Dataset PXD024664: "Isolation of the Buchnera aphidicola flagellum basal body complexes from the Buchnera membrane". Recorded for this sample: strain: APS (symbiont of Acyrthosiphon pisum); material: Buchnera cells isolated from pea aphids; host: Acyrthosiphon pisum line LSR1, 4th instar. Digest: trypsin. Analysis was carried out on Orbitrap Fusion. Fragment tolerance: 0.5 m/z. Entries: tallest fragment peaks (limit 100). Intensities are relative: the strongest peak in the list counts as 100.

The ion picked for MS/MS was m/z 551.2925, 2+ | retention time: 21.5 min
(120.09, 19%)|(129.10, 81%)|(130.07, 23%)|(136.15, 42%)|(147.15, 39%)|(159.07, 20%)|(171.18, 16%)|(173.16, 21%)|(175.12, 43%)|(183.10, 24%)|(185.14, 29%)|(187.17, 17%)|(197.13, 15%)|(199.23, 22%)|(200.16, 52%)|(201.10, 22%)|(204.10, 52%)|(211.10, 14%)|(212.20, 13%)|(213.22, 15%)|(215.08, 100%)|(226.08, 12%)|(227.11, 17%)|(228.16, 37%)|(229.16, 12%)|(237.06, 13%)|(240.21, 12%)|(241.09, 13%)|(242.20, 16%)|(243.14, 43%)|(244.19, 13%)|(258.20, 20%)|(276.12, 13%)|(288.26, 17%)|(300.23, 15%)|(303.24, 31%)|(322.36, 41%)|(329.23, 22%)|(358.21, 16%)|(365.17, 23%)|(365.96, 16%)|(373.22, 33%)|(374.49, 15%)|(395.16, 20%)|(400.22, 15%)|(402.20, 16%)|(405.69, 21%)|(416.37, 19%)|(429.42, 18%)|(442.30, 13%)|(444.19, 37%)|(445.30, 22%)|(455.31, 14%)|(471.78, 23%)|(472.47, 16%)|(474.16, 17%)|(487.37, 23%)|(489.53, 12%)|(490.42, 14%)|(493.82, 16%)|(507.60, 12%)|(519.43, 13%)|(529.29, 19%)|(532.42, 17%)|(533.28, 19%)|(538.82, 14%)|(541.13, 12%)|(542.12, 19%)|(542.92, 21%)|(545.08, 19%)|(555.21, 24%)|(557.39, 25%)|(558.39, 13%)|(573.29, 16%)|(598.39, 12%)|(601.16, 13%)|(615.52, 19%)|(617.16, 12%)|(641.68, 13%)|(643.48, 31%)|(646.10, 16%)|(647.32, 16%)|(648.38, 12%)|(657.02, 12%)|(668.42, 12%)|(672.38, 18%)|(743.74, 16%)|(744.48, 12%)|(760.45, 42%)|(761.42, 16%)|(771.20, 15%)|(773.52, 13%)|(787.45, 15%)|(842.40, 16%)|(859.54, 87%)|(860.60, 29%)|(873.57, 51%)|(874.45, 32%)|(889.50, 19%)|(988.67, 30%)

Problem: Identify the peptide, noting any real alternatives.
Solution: IEDEQNILK
Estimated probability: 99%
Competing matches: none in contention

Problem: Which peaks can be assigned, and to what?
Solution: y1-H2O at 129.10 | y1 at 147.15 | a2 at 215.08 | y2-H2O at 242.20 | b2 at 243.14 | b3 at 358.21 | y3 at 373.22 | y4 at 487.37 | y6 at 744.48 | b7 at 842.40 | y7 at 859.54 | y7 13C at 860.60 | y8 at 988.67

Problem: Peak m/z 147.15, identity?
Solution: It is y1 at m/z 147.15: the last residue (K), charge 1+.

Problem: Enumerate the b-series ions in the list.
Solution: b2, b3 and b7.